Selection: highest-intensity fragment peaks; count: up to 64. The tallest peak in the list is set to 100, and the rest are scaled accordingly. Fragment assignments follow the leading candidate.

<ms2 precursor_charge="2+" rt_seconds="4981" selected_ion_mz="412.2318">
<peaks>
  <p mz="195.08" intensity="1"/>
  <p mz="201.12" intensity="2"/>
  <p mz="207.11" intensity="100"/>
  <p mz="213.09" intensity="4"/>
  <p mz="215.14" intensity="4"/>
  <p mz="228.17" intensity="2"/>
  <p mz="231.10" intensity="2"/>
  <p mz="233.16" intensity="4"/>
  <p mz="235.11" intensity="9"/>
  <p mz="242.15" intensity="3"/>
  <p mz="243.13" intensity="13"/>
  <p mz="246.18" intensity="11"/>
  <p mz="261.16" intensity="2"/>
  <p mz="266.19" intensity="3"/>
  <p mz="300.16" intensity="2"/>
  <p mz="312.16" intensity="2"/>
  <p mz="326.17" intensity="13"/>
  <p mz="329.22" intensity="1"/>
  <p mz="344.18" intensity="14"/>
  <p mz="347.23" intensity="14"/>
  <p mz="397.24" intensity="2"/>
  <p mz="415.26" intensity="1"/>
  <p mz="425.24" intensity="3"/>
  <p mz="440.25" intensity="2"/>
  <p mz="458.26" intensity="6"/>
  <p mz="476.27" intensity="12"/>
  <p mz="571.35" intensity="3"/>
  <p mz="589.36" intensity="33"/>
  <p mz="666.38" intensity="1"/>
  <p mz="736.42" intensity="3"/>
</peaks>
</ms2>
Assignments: {"201.12": "internal-TV", "207.11": "a2", "213.09": "internal-ET-H2O", "215.14": "internal-LE-CO", "228.17": "y2-H2O", "231.10": "internal-ET", "233.16": "internal-FL-CO", "235.11": "b2", "243.13": "internal-LE", "246.18": "y2", "261.16": "internal-FL", "326.17": "internal-LET-H2O", "329.22": "y3-H2O", "344.18": "internal-LET", "347.23": "y3", "458.26": "y4-H2O", "476.27": "y4", "571.35": "y5-H2O", "589.36": "y5", "736.42": "y6"}
Candidate peptides: {"SFLETVK": "99%"}
Modified residues: none
Chemical formula: C38H62N8O12
Calculated monoisotopic mass: 822.4487 Da
Mass error: +0.4 ppm
Matched intensity: 92%
Bonds covered: 5 of 6
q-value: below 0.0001
From protein: Phosphoribosyl-AMP cyclohydrolase (hisI, Q8KF68)
Protein positions: 10-16
Protein's organism: Chlorobaculum tepidum
Neutral mass: 822.449 Da

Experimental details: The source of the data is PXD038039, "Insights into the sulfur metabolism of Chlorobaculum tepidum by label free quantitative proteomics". The sample derives from Chlorobaculum tepidum TLS. Experimental condition: material: whole cell lysate; time: 40 hours post incubation. Digestion enzyme: trypsin. Fragmentation by HCD.